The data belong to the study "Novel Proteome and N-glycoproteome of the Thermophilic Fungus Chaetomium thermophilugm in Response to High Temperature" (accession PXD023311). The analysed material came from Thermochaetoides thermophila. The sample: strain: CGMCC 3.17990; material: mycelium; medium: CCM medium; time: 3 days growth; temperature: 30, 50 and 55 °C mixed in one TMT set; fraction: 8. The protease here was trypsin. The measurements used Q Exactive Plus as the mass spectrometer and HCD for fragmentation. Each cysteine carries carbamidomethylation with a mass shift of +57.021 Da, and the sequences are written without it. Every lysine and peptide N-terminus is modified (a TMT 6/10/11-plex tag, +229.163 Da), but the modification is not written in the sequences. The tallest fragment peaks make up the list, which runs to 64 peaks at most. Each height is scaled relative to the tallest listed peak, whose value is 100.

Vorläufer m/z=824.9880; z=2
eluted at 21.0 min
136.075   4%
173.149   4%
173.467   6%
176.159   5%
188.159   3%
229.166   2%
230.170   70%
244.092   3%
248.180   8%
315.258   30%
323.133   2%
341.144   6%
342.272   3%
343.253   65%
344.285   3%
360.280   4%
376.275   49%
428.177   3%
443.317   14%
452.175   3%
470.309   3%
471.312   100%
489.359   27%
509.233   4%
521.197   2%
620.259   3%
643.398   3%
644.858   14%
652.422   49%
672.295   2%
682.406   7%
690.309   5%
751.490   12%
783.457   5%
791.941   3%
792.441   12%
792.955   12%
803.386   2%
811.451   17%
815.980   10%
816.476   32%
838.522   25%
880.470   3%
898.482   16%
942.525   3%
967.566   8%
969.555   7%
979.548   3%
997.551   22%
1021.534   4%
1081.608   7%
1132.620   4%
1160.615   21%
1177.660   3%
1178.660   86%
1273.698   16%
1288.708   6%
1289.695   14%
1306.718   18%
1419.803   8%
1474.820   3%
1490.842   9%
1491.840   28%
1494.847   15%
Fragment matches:
  376.275 y1 +K
  489.359 y2 +I
  652.422 y3 +Y
  751.490 y4 +V
  838.522 y5 +S
  967.566 y6 +E
  1081.608 y7 +N
  1178.660 y8 +P
  1306.718 y9 +Q
  343.253 b1 +I
  471.312 b2 +Q
  682.406 b4 +PN
  811.451 b5 +E
  898.482 b6 +S
  997.551 b7 +V
  1160.615 b8 +Y
  1273.698 b9 +I
  1288.708 y9-H2O
  1289.695 y9-NH3
  644.858 y9-H2O++
  880.470 b6-H2O
  979.548 b7-H2O
  315.258 a1
  443.317 a2
  783.457 a5
  969.555 a7
  1132.620 a8
  815.980 precursor-H2O++
  816.476 precursor-NH3++
  244.092 int NE
  323.133 int PNE-H2O
  341.144 int PNE
  428.177 int PNES
  690.309 int PNESVY
  136.075 imm. Y
  230.170 tag ion
Peptide: IQPNESVYIK
Match probability: 0.99
PTMs: only the fixed ones; Elemental formula: C70[13C]8H127N15[15N]2O21; Calculated monoisotopic mass: 1647.9602 Da; Precursor mass error: +0.8 ppm; Cleavages seen: 9 of 9; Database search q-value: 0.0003; From protein: Glucose-6-phosphate 1-dehydrogenase (CTHT_0057650, G0SCL4); Order not fixed by the main ion series: none